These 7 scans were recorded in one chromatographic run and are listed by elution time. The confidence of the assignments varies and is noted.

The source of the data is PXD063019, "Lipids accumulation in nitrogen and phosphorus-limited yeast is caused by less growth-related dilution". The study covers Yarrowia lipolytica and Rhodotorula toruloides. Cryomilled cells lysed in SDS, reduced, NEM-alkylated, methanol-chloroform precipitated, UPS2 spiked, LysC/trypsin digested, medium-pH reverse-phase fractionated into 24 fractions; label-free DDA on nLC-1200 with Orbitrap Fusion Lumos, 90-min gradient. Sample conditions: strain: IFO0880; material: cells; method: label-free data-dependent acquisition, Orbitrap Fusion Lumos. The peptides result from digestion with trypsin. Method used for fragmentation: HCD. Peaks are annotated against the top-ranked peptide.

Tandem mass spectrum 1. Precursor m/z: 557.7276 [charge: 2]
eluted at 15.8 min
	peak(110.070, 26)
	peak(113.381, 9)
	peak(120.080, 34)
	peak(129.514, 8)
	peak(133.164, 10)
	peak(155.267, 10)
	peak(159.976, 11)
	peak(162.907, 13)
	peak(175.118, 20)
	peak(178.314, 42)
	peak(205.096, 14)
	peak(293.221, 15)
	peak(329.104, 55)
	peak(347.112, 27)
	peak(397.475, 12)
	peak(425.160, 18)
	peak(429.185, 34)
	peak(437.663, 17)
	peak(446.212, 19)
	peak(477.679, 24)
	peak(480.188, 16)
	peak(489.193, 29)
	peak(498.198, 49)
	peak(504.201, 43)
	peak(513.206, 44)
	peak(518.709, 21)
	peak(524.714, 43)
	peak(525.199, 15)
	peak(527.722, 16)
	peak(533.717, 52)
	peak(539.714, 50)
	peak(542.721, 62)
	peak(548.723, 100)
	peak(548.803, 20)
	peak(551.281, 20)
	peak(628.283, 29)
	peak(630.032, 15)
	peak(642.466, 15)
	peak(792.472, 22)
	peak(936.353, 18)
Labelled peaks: none
Call: not identified

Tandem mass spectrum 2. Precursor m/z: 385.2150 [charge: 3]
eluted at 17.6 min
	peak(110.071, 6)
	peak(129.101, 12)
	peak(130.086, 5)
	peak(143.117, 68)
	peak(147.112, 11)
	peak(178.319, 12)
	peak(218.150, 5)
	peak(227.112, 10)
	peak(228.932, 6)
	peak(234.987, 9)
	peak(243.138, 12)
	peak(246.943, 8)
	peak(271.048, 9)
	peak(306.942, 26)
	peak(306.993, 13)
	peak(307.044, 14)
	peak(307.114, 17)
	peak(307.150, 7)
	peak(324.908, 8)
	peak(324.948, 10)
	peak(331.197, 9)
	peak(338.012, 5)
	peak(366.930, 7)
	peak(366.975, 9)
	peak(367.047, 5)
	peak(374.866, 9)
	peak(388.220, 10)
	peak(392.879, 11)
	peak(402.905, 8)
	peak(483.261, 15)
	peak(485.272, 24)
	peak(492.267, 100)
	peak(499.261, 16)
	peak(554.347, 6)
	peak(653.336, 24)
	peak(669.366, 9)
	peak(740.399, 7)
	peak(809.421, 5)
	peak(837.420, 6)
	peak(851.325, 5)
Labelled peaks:
- y1, 147.112
- y3, 331.197
- y4, 388.220
- y5, 485.272
- y5^2+, 243.138
- y8, 740.399
- y10^2+, 492.267
- b7, 669.366
- y1-H2O, 129.101
- y1-NH3, 130.086
- y10-H2O^2+, 483.261
- a2, 143.117
Call: GISRPASPGPSK
Match probability: 95%
Molecular formula: C49H84N16O16
Intensity explained: 51%
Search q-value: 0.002

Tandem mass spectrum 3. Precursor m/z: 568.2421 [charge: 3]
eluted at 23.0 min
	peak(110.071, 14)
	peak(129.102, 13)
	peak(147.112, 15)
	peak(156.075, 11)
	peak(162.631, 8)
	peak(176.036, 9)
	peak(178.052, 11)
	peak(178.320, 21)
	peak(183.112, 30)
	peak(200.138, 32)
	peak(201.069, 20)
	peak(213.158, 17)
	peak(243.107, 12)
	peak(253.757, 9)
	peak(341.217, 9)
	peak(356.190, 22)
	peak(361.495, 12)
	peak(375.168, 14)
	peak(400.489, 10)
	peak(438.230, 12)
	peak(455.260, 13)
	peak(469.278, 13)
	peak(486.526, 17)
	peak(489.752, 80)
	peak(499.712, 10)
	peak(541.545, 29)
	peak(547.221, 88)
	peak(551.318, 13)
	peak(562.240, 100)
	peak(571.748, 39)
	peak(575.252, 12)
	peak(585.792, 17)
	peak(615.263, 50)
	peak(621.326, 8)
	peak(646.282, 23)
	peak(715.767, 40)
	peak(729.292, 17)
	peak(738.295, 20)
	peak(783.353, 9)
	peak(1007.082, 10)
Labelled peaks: none
Call: not identified

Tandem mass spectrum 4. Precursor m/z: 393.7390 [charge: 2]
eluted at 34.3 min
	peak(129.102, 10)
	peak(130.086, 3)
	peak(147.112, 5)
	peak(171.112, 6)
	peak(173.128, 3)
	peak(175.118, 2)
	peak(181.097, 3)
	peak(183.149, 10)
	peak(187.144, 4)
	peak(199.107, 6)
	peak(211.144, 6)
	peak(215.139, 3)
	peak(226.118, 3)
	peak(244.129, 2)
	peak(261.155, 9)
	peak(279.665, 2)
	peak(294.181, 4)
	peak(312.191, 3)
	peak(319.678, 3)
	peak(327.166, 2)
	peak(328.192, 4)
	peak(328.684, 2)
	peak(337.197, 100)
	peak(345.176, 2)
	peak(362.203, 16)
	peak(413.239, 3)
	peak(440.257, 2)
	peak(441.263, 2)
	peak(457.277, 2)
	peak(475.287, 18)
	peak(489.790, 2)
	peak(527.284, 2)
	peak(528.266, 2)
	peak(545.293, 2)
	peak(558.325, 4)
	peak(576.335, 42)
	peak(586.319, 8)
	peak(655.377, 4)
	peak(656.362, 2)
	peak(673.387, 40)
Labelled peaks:
- y1, 147.112
- y2, 261.155
- y3, 362.203
- y4, 475.287
- y5, 576.335
- y6, 673.387
- y6^2+, 337.197
- b2, 211.144
- b3, 312.191
- y1-H2O, 129.102
- y1-NH3, 130.086
- y2-NH3, 244.129
- y3-NH3, 345.176
- y4-H2O, 457.277
- y5-H2O, 558.325
- y5-H2O^2+, 279.665
- y6-H2O, 655.377
- y6-NH3, 656.362
- y6-H2O^2+, 328.192
- y6-NH3^2+, 328.684
- b3-H2O, 294.181
- a2, 183.149
- internal PT-CO, 171.112
- internal PT-H2O, 181.097
- internal TL-CO, 187.144
- internal PT, 199.107
- internal TL, 215.139
- internal PTLT, 413.239
- internal PTLTN, 527.284
Call: LPTLTNK
Match probability: 95%
Molecular formula: C35H63N9O11
Intensity explained: 91%
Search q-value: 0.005

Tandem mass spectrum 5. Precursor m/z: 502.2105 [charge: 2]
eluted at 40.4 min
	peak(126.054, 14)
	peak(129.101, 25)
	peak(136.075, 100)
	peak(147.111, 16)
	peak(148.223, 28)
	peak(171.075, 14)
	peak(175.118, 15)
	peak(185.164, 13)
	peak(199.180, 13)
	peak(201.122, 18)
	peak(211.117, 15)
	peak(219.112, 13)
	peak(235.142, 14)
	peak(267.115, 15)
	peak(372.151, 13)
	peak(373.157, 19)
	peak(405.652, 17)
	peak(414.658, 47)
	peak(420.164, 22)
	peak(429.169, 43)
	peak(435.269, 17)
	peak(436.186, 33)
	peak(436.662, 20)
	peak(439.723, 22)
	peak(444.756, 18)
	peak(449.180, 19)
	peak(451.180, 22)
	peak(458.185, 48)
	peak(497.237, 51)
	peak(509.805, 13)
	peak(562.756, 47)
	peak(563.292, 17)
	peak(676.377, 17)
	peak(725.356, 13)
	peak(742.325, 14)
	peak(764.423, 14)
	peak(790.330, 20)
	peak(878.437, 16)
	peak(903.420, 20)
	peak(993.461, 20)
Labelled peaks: none
Call: no peptide assigned

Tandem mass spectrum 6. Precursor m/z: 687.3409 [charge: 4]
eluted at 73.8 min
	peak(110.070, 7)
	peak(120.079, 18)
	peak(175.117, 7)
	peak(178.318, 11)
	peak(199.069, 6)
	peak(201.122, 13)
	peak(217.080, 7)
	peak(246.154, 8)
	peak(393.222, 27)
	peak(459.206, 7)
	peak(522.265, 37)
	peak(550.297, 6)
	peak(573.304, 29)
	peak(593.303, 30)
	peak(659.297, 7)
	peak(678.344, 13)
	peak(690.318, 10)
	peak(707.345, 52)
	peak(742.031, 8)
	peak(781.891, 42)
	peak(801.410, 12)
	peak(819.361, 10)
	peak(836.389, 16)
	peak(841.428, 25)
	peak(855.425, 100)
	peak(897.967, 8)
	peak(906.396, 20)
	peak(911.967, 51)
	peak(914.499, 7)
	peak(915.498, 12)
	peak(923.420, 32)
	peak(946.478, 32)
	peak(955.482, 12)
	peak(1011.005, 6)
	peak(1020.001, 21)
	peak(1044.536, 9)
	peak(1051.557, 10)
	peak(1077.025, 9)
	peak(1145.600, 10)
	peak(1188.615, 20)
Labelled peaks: none
Call: unidentified
Some peaks fit a peptide that may have been co-isolated: VALEHGVTMIHPGYGFLSENAEFAR [z=4] - y1 175.117, y2 246.154, y3 393.222, y4 522.265, b5 550.297, y5 593.303, y6 707.345, y7 836.389, y8 923.420, b10 1051.557, b11 1188.615

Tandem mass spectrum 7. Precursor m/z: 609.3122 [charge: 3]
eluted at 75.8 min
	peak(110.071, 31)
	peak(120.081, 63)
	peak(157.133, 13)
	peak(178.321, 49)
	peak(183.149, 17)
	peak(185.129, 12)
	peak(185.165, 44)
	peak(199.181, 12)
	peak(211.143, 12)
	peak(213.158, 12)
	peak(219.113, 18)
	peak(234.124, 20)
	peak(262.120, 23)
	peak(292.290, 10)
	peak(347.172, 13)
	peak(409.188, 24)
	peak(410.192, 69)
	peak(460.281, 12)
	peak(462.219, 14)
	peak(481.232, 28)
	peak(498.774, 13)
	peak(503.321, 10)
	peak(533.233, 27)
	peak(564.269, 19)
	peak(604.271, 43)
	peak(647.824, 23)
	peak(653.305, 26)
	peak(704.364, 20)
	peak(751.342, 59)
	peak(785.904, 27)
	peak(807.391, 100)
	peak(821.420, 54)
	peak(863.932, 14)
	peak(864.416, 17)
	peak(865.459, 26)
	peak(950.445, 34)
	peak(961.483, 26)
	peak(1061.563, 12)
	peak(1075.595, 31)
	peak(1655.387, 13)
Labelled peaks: none
Call: no peptide assigned